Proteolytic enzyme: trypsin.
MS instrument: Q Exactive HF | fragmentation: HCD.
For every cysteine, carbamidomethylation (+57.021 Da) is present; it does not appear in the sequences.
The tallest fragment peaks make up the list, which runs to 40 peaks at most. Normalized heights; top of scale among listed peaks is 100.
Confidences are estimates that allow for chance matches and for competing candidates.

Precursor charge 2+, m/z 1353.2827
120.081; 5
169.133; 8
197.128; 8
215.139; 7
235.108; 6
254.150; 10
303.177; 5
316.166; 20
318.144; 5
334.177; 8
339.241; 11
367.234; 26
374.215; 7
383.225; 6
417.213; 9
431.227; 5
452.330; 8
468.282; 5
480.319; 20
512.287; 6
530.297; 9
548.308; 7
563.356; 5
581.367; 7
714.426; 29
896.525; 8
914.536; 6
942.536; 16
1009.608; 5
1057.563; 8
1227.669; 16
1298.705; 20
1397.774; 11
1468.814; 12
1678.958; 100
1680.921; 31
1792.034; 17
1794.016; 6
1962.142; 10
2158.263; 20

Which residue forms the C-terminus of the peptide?
The residue is arginine (R).

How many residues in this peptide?
A total of 27 residues.

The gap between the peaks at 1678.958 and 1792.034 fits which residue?
Difference 113.076, in line with leucine or isoleucine (L/I) (residue mass 113.084).

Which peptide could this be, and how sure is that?
FSVLTPVGLLPIAVAGIDIDQLVAGAR
Est. probability: 99%
Other candidates: -

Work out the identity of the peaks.
120.081: imm(F)
169.133: internal PV-CO
197.128: internal PV
215.139: internal LT
235.108: b2
254.150: internal PVG
303.177: y3
316.166: b3-H2O
334.177: b3
367.234: internal PVGL
374.215: y4
480.319: internal PVGLL
530.297: b5-H2O
548.308: b5
714.426: y7
896.525: y18²⁺
914.536: b9
942.536: y9
1009.608: b10-H2O
1057.563: y10
1227.669: y12
1298.705: y13
1397.774: y14
1468.814: y15
1678.958: y17
1792.034: y18
1962.142: y20
2158.263: y22

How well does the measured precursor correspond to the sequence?
Theoretical m/z 1353.2836; mass error -0.7 ppm.